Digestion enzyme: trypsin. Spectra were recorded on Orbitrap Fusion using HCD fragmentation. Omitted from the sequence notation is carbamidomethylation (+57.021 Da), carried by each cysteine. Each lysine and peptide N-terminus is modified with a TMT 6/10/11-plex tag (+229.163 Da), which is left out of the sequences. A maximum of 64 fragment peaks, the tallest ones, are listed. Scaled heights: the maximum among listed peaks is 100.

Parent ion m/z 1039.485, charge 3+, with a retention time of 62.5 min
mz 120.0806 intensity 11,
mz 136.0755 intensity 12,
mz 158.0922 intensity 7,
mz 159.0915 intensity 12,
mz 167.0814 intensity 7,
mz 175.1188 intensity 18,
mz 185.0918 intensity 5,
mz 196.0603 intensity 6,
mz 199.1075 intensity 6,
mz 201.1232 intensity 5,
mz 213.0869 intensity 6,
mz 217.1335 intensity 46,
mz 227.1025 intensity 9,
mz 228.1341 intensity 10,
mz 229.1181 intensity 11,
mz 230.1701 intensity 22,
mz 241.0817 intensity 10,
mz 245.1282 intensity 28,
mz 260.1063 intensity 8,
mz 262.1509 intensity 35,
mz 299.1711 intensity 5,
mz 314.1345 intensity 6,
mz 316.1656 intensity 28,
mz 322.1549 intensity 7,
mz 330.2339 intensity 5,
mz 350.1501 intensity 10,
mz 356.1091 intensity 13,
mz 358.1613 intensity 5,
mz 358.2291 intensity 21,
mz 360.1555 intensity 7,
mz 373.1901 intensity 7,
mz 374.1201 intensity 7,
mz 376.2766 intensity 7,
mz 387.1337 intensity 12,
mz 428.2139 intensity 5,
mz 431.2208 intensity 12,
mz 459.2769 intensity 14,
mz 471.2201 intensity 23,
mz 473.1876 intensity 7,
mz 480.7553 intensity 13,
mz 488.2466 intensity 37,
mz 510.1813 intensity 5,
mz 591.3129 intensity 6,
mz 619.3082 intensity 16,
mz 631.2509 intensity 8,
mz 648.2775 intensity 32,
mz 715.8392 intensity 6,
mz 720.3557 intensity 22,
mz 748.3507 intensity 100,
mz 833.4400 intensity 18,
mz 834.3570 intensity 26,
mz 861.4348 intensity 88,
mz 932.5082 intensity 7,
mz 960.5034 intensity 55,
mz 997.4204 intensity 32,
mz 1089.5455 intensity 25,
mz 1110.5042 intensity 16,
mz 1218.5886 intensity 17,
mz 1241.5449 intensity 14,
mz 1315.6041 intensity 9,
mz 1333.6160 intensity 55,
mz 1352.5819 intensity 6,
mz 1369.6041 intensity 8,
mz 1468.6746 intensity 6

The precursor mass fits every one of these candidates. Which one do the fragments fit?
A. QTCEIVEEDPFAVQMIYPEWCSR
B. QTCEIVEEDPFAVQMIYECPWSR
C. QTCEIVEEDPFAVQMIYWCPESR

Select C (QTCEIVEEDPFAVQMIYWCPESR).

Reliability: 0.99
Identified fragments: y1+ at 175.12; y2+ at 262.15; y4+ at 488.25; y5+ at 648.28; y6+ at 834.36; y7+ at 997.42; y8+ at 1110.50; y9+ at 1241.54; y10+ at 1369.60; y11+ at 1468.67; b1+ at 358.23; b2+ at 459.28; b3+ at 619.31; b4+ at 748.35; b5+ at 861.43; b6+ at 960.50; b7+ at 1089.55; b8+ at 1218.59; b9+ at 1333.62; y1-NH3+ at 158.09; y4-NH3+ at 471.22; y5-NH3+ at 631.25; y10-NH3+ at 1352.58; b9-H2O+ at 1315.60; a1+ at 330.23; a3+ at 591.31; a4+ at 720.36; a5+ at 833.44; a6+ at 932.51; int DP-CO at 185.09; int PE-CO at 199.11; int VE-CO at 201.12; int DP at 213.09; int PF-CO at 217.13; int PE at 227.10; int VQ at 228.13; int VE at 229.12; int PF at 245.13; int QM at 260.11; int AVQ at 299.17; int PES at 314.13; int PFA at 316.17; int YW-CO at 322.15; int YW at 350.15; int EED-H2O at 356.11; int VEE at 358.16; int DPF at 360.16; int QMI at 373.19; int EED at 374.12; int CPE at 387.13; int VEED at 473.19; int YWC at 510.18; imm. F at 120.08; imm. Y at 136.08; imm. W at 159.09; whole tag at 230.17